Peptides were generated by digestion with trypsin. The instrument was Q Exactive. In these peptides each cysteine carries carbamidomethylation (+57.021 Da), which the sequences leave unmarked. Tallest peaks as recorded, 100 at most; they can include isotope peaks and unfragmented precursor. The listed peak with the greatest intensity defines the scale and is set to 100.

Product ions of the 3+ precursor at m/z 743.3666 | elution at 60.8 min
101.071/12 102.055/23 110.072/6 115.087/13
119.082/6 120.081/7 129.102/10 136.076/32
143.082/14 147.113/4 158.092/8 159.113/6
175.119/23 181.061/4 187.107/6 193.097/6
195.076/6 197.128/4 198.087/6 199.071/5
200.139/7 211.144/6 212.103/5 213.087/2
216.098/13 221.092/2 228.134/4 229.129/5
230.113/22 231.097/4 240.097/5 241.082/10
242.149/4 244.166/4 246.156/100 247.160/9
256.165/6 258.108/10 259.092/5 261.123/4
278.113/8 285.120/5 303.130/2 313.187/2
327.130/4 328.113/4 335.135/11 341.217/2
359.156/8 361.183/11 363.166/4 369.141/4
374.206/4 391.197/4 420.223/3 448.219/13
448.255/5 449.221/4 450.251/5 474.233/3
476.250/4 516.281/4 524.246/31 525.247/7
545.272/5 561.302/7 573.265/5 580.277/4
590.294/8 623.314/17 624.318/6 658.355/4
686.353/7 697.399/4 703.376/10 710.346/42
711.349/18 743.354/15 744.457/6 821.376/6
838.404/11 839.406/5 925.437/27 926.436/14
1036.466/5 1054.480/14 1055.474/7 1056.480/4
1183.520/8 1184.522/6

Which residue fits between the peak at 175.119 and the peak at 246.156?
Observed difference: 71.037. Matching residue: alanine (A). Residue mass: 71.037.

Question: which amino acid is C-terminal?
Arginine, symbol R.

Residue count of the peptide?
A total of 20 residues.

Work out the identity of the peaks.
y1 (175.119), y2 (246.156), y3 (361.183), y4 (524.246), y5 (623.314), y6 (710.346), y7 (838.404), y8 (925.437), y9 (1054.480), y10 (1183.520), b2 (143.082), b3 (256.165), b4 (313.187), b5 (476.250), b6 (590.294), b7 (703.376), y1-17 (158.092), y2-17 (229.129), y7-17 (821.376), y9-18 (1036.466), b6-17 (573.265), b7-17 (686.353), a2 (115.087), a5 (448.255), int. SV-28 (159.113), int. SV (187.107), int. GY-28 (193.097), int. SQ-18 (198.087), int. NI-28 (200.139), int. TQ-18 (212.103), int. SQ (216.098), int. GY (221.092), int. NI (228.134), int. TQ (230.113), int. EE-28 (231.097), int. QE-18 (240.097), int. EE-18 (241.082), int. ALG (242.149), int. QE (258.108), int. EE (259.092), int. YN (278.113), int. SQS-18 (285.120), int. SQS (303.130), int. GYN (335.135), int. NIL (341.217), int. TQE (359.156), int. YNI (391.197), int. LGYN (448.219), Imm-Q (101.071), Imm-E (102.055), Imm-Y (136.076), y2 13C (247.160), int. LGYN 13C (449.221), y4 13C (525.247), y5 13C (624.318), y6 13C (711.349), y7 13C (839.406), y8 13C (926.436), y10 13C (1184.522)

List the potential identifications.
AALGYNILTQEESQSVYDAR (prob. 0.99)

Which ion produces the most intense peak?
The peak at m/z 246.156 is assigned to y2, which represents the last 2 residues (AR), charge 1+.